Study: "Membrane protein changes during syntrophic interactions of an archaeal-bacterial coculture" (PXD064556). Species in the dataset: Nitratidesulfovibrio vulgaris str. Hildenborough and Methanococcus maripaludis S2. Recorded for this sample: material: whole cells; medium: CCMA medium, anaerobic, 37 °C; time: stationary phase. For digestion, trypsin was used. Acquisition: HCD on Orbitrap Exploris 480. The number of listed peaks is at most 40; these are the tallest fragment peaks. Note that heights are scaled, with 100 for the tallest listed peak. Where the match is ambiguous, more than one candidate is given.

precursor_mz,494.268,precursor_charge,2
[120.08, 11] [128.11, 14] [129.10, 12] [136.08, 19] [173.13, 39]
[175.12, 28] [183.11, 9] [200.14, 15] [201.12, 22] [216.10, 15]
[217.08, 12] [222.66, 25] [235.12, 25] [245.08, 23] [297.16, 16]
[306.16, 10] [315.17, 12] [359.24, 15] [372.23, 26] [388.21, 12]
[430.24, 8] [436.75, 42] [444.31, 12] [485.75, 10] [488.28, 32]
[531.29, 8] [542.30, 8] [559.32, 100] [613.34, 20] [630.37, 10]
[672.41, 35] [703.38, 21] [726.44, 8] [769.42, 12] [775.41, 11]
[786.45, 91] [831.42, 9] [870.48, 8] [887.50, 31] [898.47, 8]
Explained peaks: 436.75 is y7(2+); 175.12 is y1; 372.23 is y6(2+); 245.08 is b2; 613.34 is y5-NH3; 217.08 is a2; 444.31 is y3; 630.37 is y5; 485.75 is parent-NH3(2+)
Candidates: {"DELGERLR": "99%"}
PTMs: none; Calculated mass: 986.5145 Da; Cleavages seen: 5 of 7; Taxon: Nitratidesulfovibrio vulgaris; Precursor neutral mass: 986.521 Da
Probable co-eluting peptide: VTNLAELAR [z=2] - 201.12 is b2; 315.17 is b3; 359.24 is y3; 488.28 is y4; 559.32 is y5; 672.41 is y6; 786.45 is y7; 887.50 is y8